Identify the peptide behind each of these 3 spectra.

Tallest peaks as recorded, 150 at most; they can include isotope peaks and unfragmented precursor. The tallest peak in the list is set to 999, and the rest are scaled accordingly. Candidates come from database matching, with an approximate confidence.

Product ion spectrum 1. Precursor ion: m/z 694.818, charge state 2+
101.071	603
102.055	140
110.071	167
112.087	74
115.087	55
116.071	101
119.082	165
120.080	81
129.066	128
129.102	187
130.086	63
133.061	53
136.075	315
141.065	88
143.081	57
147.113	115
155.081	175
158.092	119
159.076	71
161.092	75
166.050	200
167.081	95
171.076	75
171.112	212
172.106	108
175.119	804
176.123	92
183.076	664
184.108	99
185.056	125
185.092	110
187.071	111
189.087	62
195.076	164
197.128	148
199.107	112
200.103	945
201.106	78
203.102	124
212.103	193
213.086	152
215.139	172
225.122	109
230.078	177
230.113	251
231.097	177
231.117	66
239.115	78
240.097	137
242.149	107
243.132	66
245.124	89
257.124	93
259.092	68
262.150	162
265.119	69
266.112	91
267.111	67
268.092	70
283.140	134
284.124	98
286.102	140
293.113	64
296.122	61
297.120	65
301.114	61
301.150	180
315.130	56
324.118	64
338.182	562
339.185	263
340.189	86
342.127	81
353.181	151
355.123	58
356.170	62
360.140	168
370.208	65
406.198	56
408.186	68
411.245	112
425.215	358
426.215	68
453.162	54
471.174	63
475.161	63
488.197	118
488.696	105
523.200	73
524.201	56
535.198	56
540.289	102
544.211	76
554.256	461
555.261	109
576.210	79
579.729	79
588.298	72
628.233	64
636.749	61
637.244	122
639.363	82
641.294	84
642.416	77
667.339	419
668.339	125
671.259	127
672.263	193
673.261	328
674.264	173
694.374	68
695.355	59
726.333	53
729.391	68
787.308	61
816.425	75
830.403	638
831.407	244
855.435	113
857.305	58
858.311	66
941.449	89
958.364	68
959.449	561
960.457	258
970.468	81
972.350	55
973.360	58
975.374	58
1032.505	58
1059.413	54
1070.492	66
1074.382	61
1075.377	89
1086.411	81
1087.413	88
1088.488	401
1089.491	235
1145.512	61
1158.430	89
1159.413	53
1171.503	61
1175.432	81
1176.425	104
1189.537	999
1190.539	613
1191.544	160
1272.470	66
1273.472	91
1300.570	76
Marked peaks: 175.119 is y1 +R, 262.150 is y2 +S, 425.215 is y3 +Y, 554.256 is y4 +E, 667.339 is y5 +I, 830.403 is y6 +Y, 959.449 is y7 +E, 1088.488 is y8 +E, 1189.537 is y9 +T, 200.103 is b2 +AQ, 301.150 is b3 +T, 158.092 is y1-NH3, 245.124 is y2-NH3, 408.186 is y3-NH3, 1300.570 is y10-NH3, 183.076 is b2-NH3, 283.140 is b3-H2O, 284.124 is b3-NH3, 172.106 is a2, 203.102 is internal TE-CO, 212.103 is internal QT-H2O, 213.086 is internal TE-H2O, 215.139 is internal IE-CO, 225.122 is internal IE-H2O, 230.113 is internal QT, 231.097 is internal TE, 243.132 is internal IE, 259.092 is internal EE, 265.119 is internal EY-CO, 293.113 is internal EY, 342.127 is internal TEE-H2O, 360.140 is internal TEE, 406.198 is internal EYI, 488.197 is internal QTEE, 523.200 is internal TEEY, 101.071 is imm Q, 102.055 is imm E, 112.087 is imm R-NH3, 136.075 is imm Y, 176.123 is y1 M+1, 201.106 is b2 M+1, 231.117 is internal QT M+1, 426.215 is y3 M+1, 555.261 is y4 M+1, 668.339 is y5 M+1, 831.407 is y6 M+1, 960.457 is y7 M+1, 1089.491 is y8 M+1, 1190.539 is y9 M+1, 1191.544 is y9 M+2
Assignment: AQTEEYIEYSR 99%
PTMs: none
Elemental formula: C60H89N15O23
Backbone bonds with an ion: 9 of 10
Cleavage: one end was not made by the enzyme

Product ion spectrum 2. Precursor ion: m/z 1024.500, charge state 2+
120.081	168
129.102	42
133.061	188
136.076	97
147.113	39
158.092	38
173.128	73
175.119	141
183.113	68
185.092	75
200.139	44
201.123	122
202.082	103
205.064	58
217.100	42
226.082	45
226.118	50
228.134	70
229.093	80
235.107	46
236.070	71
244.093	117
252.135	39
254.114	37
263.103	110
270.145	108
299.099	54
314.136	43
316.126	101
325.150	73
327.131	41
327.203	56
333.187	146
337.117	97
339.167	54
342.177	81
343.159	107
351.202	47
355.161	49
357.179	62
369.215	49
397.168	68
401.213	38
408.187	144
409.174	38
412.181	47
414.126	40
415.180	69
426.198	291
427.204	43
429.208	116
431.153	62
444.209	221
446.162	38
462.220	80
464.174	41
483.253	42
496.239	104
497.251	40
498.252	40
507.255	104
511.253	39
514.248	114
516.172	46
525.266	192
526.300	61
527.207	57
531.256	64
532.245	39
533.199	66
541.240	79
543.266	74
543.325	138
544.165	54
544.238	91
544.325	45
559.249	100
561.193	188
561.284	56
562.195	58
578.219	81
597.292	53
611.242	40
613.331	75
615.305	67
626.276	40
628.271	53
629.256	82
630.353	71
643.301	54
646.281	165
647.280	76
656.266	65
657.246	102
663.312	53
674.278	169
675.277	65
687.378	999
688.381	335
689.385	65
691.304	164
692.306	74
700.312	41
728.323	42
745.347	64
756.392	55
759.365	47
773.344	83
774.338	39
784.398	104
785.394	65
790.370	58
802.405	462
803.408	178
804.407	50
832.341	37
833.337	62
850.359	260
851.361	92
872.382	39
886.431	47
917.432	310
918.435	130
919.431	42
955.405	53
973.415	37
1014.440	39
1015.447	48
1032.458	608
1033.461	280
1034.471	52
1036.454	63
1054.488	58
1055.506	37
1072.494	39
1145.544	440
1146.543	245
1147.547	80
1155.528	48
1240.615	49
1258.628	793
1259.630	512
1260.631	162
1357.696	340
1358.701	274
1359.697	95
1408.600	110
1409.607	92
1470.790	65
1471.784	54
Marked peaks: 175.119 is y1 +R, 333.187 is y3 +GT, 543.325 is y5 +PL, 630.353 is y6 +S, 687.378 is y7 +G, 802.405 is y8 +N(+0.98), 917.432 is y9 +D, 1032.458 is y10 +D, 1145.544 is y11 +I, 1258.628 is y12 +L, 1357.696 is y13 +V, 1470.790 is y14 +L, 263.103 is b2 +FD, 464.174 is b4 +SN, 578.219 is b5 +N, 691.304 is b6 +L, 790.370 is b7 +V, 158.092 is y1-NH3, 526.300 is y5-NH3, 613.331 is y6-NH3, 784.398 is y8-H2O, 1014.440 is y10-H2O, 1240.615 is y12-H2O, 561.193 is b5-NH3, 674.278 is b6-NH3, 773.344 is b7-NH3, 886.431 is b8-NH3, 235.107 is a2, 663.312 is a6, 185.092 is internal SP, 200.139 is internal NL-CO, 202.082 is internal SN, 228.134 is internal NL, 229.093 is internal NN, 316.126 is internal SNN, 327.203 is internal NLV, 342.177 is internal NNL, 369.215 is internal PLGT, 429.208 is internal SNNL, 431.153 is internal DSNN, 120.081 is imm F, 544.325 is y5 M+1, 562.195 is b5-NH3 M+1, 675.277 is b6-NH3 M+1, 688.381 is y7 M+1, 689.385 is y7 M+2, 692.306 is b6 M+1, 803.408 is y8 M+1, 804.407 is y8 M+2, 918.435 is y9 M+1, 919.431 is y9 M+2, 1015.447 is y10-H2O M+1, 1033.461 is y10 M+1, 1034.471 is y10 M+2, 1146.543 is y11 M+1, 1147.547 is y11 M+2, 1259.630 is y12 M+1, 1260.631 is y12 M+2, 1358.701 is y13 M+1, 1359.697 is y13 M+2, 1471.784 is y14 M+1
Assignment: FDSNNLVLIDDN(+0.98)GSPLGTR 99%
PTMs: deamidation on N12
Elemental formula: C87H138N24O33
Backbone bonds with an ion: 14 of 18

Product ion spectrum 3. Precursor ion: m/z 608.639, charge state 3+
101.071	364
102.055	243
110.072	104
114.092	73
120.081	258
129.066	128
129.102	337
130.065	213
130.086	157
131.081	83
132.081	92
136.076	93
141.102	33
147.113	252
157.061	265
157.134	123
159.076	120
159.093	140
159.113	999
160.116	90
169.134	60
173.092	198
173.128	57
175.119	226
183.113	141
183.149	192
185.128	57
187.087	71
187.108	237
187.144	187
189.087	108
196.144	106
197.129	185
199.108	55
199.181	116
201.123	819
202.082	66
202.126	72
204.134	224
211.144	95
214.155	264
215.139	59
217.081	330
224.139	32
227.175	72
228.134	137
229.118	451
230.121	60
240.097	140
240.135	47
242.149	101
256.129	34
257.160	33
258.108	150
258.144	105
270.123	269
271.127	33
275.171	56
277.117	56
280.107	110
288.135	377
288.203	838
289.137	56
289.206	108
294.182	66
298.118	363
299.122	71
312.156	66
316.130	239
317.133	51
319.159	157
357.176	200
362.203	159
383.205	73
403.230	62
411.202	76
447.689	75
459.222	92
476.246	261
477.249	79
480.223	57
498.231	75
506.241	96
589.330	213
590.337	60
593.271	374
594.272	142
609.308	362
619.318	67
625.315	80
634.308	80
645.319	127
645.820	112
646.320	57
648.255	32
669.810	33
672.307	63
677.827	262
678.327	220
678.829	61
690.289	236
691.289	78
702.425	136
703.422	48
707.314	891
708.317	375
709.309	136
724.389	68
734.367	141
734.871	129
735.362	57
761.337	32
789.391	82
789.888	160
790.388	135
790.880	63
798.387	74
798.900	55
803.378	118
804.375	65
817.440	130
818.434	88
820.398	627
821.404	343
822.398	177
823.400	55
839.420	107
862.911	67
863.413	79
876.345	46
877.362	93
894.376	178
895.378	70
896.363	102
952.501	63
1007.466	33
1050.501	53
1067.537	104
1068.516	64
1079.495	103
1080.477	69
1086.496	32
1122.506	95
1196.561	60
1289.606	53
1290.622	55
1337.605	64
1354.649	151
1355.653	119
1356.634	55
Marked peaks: 147.113 is y1 +K, 275.171 is y2 +Q, 362.203 is y3 +S, 476.246 is y4 +N, 589.330 is y5 +I, 817.440 is y7 +DL, 1067.537 is y9 +D(+21.98)I, 1196.561 is y10 +E, 634.308 is y11^2+ +A, 1354.649 is y12 +S, 677.827 is y12^2+, 734.367 is y13^2+ +I, 798.387 is y14^2+ +Q, 862.911 is y15^2+ +E, 229.118 is b2 +VE, 357.176 is b3 +Q, 894.376 is b8, 1007.466 is b9 +I, 1122.506 is b10 +D, 129.102 is y1-H2O, 130.086 is y1-NH3, 257.160 is y2-H2O, 258.144 is y2-NH3, 173.092 is y3-NH3^2+, 459.222 is y4-NH3, 1050.501 is y9-NH3, 625.315 is y11-H2O^2+, 1337.605 is y12-NH3, 789.391 is y14-H2O^2+, 789.888 is y14-NH3^2+, 877.362 is b8-NH3, 201.123 is a2, 101.071 is imm Q, 102.055 is imm E, 202.126 is a2 M+1, 230.121 is b2 M+1, 477.249 is y4 M+1, 590.337 is y5 M+1, 678.327 is y12^2+ M+1, 678.829 is y12^2+ M+2, 734.871 is y13^2+ M+1, 790.388 is y14-NH3^2+ M+1, 863.413 is y15^2+ M+1, 895.378 is b8 M+1, 1355.653 is y12 M+1
Assignment: VEQISAEDIDLINSQK with a sodium ion in place of a proton (+21.982 Da); the site is not settled 90%

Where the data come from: Sample source (organism): Drosophila melanogaster. Protein cleavage by trypsin. Data were collected with HCD fragmentation on Q Exactive.